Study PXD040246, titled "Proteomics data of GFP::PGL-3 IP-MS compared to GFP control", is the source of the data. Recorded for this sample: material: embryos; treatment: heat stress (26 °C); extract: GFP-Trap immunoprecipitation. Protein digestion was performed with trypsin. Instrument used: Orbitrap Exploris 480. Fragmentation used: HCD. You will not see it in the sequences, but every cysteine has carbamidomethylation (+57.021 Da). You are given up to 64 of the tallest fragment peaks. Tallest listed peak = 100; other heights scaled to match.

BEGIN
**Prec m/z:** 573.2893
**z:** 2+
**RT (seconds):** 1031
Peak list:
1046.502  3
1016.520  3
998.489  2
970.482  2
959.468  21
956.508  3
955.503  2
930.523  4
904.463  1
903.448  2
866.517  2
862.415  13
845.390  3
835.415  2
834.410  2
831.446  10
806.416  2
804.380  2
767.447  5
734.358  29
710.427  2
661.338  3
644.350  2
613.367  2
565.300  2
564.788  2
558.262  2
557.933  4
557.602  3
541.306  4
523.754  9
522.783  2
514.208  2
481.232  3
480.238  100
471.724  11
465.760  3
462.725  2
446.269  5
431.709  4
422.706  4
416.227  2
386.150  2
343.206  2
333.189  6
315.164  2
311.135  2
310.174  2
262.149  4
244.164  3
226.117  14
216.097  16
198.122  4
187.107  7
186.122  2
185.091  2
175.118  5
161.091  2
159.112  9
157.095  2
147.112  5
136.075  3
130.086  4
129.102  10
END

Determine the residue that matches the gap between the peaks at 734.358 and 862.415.
The gap is 128.057, which matches glutamine (Q), residue mass 128.059.

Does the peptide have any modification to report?
None.

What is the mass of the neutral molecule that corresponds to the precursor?
1144.564 Da, calculated as (m/z − 1.00728) × 2.

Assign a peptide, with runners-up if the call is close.
VSPQCQLASR (prob. 0.99)

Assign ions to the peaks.
y1 +R: 175.118
y2 +S: 262.149
y3 +A: 333.189
y4 +L: 446.269
y6 +CQ: 734.358
y7 +Q: 862.415
y7²⁺: 431.709
y8 +P: 959.468
y8²⁺: 480.238
y9 +S: 1046.502
y9²⁺: 523.754
b2 +VS: 187.107
y7-NH3: 845.390
y7-H2O²⁺: 422.706
y8-NH3²⁺: 471.724
a2: 159.112
internal SP-CO: 157.095
internal SP: 185.091
internal PQ-CO: 198.122
internal PQ: 226.117
internal PQC: 386.150
internal PQCQ: 514.208

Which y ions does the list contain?
y1, y2, y3, y4, y6, y7, y8 and y9.

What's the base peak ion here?
Peak m/z 480.238 -> y8²⁺: the last 8 residues (PQCQLASR), charge 2+.